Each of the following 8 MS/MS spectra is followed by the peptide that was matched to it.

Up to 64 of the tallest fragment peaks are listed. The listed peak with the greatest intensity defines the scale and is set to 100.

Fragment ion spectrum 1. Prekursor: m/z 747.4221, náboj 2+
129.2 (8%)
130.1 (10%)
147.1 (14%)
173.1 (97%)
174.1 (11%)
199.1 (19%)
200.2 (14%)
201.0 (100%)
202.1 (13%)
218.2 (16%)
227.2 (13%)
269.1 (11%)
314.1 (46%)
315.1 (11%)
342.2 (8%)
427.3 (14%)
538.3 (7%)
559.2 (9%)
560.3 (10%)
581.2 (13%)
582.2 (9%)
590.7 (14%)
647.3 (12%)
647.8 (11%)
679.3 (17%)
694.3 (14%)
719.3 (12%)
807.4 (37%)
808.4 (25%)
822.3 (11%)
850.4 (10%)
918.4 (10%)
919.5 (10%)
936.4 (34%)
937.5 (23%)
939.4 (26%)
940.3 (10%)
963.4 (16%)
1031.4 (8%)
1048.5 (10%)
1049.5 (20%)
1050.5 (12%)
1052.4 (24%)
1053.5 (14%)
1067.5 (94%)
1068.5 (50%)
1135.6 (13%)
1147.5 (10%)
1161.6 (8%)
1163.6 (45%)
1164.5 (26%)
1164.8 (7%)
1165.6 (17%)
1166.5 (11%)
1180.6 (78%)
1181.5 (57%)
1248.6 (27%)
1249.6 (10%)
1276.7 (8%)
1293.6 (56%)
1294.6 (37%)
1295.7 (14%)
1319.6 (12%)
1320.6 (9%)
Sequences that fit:
1. TVIIMELINNIAK plus a sodium ion in place of a proton (+21.982 Da), site not determined	fairly high
Assigned peaks: 201.0 b2, 173.1 a2, 1067.5 y9, 1180.6 y10, 1181.5 y10 iso1, 1293.6 y11, 1068.5 y9 iso1, 314.1 b3, 1163.6 b10, 1294.6 y11 iso1, 936.4 y8, 1248.6 a11, 1164.5 b10 iso1, 937.5 y8 iso1, 1049.5 b9, 218.2 y2, 147.1 y1, 427.3 b4, 590.7 y10++, 1135.6 a10, 1319.6 a12, 647.3 y11++, 822.3 b7, 559.2 y5, 1276.7 b11, 129.2 y1-H2O, 1031.4 b9-H2O

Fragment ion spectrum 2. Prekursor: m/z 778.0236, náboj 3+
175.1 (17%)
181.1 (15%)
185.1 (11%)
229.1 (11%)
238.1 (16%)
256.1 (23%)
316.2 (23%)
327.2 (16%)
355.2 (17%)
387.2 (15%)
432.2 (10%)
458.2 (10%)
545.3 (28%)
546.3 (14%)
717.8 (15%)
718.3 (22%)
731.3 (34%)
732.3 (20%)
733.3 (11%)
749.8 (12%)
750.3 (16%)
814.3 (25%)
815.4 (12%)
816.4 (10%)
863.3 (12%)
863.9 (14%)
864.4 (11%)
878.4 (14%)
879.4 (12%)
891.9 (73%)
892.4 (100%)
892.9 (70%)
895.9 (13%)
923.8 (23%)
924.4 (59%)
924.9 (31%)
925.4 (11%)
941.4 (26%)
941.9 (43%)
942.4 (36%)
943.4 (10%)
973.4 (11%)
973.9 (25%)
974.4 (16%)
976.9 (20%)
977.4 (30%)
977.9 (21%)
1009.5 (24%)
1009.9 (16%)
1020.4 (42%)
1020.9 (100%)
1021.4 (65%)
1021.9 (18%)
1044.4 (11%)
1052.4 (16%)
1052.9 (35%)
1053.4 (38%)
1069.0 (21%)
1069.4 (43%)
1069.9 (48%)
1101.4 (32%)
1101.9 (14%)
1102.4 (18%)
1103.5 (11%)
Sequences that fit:
1. MPSAVGYQPTLGTEM(ox)GELQER with a sodium ion in place of a proton (+21.982 Da) (unlocalised)	fairly high
Assigned peaks: 924.4 y16++, 941.9 b18-H2O++, 1052.9 y19++, 731.3 y6, 1101.4 y20++, 545.3 y4, 814.3 y14++, 973.9 y17++, 1009.5 y18++, 316.2 b3, 732.3 y6 iso1, 175.1 y1, 750.3 y13++, 387.2 b4, 878.4 y7, 546.3 y4 iso1, 895.9 y15++, 229.1 b2, 432.2 y3

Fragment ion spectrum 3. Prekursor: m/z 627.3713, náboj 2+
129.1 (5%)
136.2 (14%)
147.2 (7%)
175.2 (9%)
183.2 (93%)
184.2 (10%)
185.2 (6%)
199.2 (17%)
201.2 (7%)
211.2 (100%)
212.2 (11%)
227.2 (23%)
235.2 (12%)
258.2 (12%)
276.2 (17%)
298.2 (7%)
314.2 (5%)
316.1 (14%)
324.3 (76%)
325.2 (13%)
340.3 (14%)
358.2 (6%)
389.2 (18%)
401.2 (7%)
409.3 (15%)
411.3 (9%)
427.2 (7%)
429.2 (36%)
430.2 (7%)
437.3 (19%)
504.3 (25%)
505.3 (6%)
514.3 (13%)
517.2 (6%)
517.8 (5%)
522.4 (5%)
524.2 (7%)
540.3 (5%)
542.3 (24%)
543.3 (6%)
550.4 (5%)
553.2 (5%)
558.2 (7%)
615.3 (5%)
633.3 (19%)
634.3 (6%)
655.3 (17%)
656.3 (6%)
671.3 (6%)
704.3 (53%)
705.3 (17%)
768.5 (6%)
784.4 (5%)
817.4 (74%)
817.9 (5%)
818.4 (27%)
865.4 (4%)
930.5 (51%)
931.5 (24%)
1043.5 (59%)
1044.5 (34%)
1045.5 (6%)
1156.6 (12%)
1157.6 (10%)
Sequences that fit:
1. PLLILAEDIEK	high
Error: +0.2 ppm; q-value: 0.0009; Order taken from the database: none
Assigned peaks: 211.2 b2, 183.2 a2, 324.3 b3, 817.4 y7, 1043.5 y9, 704.3 y6, 930.5 y8, 1044.5 y9 iso1, 504.3 y4, 931.5 y8 iso1, 633.3 y5, 437.3 b4, 389.2 y3, 276.2 y2, 705.3 y6 iso1, 409.3 a4 or y7++, 1156.6 y10, 258.2 y2-H2O, 1157.6 y10 iso1, 147.2 y1, 505.3 y4 iso1, 634.3 y5 iso1, 615.3 y5-H2O, 550.4 b5, 129.1 y1-H2O, 865.4 b8

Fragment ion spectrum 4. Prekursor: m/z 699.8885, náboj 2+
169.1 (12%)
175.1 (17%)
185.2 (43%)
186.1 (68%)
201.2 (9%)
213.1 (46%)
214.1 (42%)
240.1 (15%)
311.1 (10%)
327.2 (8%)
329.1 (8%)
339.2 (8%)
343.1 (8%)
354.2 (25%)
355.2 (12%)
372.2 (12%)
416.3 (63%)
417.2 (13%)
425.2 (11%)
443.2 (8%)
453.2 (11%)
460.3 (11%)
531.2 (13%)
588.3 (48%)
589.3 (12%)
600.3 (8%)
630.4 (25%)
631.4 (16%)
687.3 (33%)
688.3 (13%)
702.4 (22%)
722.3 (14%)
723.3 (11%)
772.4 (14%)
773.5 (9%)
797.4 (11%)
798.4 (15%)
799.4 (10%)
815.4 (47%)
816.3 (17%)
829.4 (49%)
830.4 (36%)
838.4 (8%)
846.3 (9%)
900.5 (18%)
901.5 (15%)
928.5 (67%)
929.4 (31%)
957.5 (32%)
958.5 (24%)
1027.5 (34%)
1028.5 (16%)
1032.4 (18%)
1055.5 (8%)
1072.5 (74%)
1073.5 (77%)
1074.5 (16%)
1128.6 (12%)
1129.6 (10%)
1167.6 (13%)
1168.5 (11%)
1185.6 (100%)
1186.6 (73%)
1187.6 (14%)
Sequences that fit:
1. NVGTVLQVGDGIAR	high
Error: -0.2 ppm; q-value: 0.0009; Order taken from the database: N1-V2, G11-A13
Assigned peaks: 1185.6 y12, 1186.6 y12 iso1, 186.1 a2, 928.5 y9, 416.3 y4, 588.3 y6, 815.4 y8, 1027.5 y10, 687.3 y7, 929.4 y9 iso1, 354.2 b4-H2O, 175.1 y1, 816.3 y8 iso1, 1028.5 y10 iso1, 798.4 y8-NH3, 531.2 y5, 1167.6 y12-H2O, 688.3 y7 iso1, 417.2 y4 iso1, 372.2 b4, 589.3 y6 iso1, 1128.6 y11, 797.4 y8-H2O, 1168.5 y12-H2O iso1, 453.2 b5-H2O, 1129.6 y11 iso1, 443.2 a5

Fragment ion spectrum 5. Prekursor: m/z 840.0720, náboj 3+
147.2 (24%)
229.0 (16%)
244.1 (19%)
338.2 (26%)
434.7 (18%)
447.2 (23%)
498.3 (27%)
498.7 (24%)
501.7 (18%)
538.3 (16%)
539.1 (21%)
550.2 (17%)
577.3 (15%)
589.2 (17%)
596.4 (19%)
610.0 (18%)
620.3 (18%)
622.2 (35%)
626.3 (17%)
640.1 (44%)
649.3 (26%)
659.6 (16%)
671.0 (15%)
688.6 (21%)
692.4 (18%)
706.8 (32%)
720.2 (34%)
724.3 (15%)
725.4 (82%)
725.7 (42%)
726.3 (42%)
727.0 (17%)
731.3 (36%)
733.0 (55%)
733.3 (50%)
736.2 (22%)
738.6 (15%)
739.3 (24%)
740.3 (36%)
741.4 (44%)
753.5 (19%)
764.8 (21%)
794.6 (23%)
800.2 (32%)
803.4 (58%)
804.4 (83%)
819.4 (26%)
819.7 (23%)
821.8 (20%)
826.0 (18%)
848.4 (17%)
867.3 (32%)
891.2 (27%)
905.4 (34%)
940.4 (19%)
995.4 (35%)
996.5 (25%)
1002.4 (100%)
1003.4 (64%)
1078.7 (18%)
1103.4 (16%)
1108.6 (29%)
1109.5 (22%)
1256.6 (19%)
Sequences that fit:
1. LSHSSQVQQIFC(cam)TPGN(deam)GGTATQAK	high
Error: +0.9 ppm; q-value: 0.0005; Order taken from the database: L1-H3, S4-Q6, F11-C12, G17-A20, T21-A23
Assigned peaks: 1002.4 y11, 1003.4 y11 iso1, 733.3 y8, 640.1 b6, 995.4 b9, 622.2 b6-H2O, 905.4 y10, 867.3 b8, 1108.6 b10, 498.3 b9++, 338.2 b3, 996.5 b9 iso1, 739.3 b7, 147.2 y1, 447.2 y4, 1109.5 b10 iso1, 753.5 y15-H2O++, 940.4 y18++, 501.7 y11++, 848.4 y9, 1103.4 y12

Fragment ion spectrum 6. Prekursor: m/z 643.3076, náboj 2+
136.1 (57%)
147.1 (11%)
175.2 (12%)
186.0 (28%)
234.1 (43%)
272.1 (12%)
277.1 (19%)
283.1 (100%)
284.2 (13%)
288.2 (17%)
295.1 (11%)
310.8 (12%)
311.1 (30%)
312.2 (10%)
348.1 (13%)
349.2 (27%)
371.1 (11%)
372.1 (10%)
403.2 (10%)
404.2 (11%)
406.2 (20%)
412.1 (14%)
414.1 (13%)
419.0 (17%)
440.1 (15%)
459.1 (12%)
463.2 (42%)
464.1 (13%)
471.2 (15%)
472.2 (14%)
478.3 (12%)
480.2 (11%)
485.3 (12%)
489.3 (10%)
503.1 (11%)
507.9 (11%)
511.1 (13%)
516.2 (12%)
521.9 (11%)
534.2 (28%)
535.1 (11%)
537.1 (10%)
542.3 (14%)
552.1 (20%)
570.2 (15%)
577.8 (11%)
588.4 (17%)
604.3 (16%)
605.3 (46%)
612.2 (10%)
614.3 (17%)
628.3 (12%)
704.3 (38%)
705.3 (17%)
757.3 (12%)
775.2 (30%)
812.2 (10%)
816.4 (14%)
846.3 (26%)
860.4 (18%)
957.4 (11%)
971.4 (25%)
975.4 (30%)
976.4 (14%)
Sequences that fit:
1. YFEAAVAAGGN(deam)SK	high
Error: +1.6 ppm; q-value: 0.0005; Order taken from the database: Y1-F2
Assigned peaks: 283.1 a2, 605.3 y7, 234.1 y2, 463.2 y5, 704.3 y8, 311.1 b2, 775.2 y9, 975.4 y11, 534.2 y6, 349.2 y3, 846.3 y10, 406.2 y4, 705.3 y8 iso1, 440.1 b3, 412.1 a3, 976.4 y11 iso1, 511.1 b4, 464.1 y5 iso1, 516.2 y6-H2O, 535.1 y6 iso1, 147.1 y1

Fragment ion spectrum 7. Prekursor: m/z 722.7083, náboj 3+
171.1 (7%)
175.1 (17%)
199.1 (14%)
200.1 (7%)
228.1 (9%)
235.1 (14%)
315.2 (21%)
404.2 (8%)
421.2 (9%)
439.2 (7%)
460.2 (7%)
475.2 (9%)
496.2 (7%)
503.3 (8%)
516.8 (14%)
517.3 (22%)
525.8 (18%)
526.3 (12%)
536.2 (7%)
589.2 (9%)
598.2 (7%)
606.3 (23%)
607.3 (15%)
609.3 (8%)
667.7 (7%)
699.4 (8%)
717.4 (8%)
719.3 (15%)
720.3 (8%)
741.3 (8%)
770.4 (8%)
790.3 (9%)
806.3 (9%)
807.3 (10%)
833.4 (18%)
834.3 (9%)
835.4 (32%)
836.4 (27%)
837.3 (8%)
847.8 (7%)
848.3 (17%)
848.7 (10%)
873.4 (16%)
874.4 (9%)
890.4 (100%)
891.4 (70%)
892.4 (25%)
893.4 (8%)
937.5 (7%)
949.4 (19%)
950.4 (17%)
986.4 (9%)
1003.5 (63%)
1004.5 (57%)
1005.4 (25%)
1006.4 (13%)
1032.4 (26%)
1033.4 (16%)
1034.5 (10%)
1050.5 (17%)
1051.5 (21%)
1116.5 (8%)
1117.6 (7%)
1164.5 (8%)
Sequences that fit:
1. LLGHN(deam)GEINTLLGNINWMR	fairly high
Error: -1.0 ppm; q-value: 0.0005; Order taken from the database: L1-H4, G6-I8, N16-M18
Assigned peaks: 890.4 y7, 891.4 y7 iso1, 1003.5 y8, 835.4 b8, 1032.4 b10-H2O, 606.3 y4, 949.4 b9, 833.4 y6, 525.8 b10++, 1050.5 b10, 175.1 y1, 873.4 y7-NH3 or y15++, 1033.4 b10-H2O iso1, 719.3 y5, 199.1 a2, 516.8 b10-H2O++, 421.2 b4, 834.3 y6 iso1, 589.2 y4-NH3, 475.2 b9++ or y3-NH3, 1116.5 y9, 720.3 y5 iso1, 404.2 b4-NH3, 609.3 y10++, 1117.6 y9 iso1, 536.2 b5

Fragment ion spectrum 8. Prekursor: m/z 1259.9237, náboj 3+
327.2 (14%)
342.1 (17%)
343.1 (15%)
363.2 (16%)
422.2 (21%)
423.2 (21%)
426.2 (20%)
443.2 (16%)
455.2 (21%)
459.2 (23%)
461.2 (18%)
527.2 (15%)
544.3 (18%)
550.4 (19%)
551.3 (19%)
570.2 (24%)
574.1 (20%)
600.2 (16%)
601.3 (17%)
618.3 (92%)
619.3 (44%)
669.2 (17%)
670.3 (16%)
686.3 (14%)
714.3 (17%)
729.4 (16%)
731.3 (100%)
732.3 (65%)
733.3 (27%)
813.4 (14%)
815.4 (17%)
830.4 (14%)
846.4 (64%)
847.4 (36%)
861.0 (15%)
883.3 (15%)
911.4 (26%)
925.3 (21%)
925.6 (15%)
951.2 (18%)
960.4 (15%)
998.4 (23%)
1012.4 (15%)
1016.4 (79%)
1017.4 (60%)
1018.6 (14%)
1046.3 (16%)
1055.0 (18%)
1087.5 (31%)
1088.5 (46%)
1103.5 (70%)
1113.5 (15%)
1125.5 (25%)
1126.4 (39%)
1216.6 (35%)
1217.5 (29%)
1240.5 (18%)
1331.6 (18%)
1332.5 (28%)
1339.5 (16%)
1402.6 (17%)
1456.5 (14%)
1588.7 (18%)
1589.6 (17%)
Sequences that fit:
1. NKPPEMDVTIDVDEDTYILDAADEAGIDLPVSC(cam)R via the M+1 peak	fairly high
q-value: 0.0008; Order taken from the database: N1-V8, D13-L19, D20-A21, G26-I27, P30-V31, S32-R34
Assigned peaks: 731.3 y6, 618.3 y5, 1016.4 y9, 846.4 y7, 1017.4 y9 iso1, 1088.5 y20-H2O++, 619.3 y5 iso1, 847.4 y7 iso1, 1216.6 y11, 1087.5 y10, 1217.5 y11 iso1, 911.4 b8, 1125.5 b10, 998.4 y9-H2O, 422.2 y3, 1331.6 y12, 1588.7 y15, 544.3 y10++, 1240.5 b11, 714.3 y6-NH3, 1402.6 y13, 601.3 y5-NH3, 1589.6 y15 iso1, 600.2 y5-H2O, 1339.5 b12, 1012.4 b9

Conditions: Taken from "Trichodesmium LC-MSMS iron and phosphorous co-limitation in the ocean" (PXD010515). The specimen is from Trichodesmium erythraeum IMS101. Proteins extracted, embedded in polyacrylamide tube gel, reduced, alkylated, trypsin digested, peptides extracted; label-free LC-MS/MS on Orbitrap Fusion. Recorded for this sample: strain: IMS101. Protease: trypsin. Source instrument: Orbitrap Fusion. The fragment scans are low resolution (about ±0.5 m/z).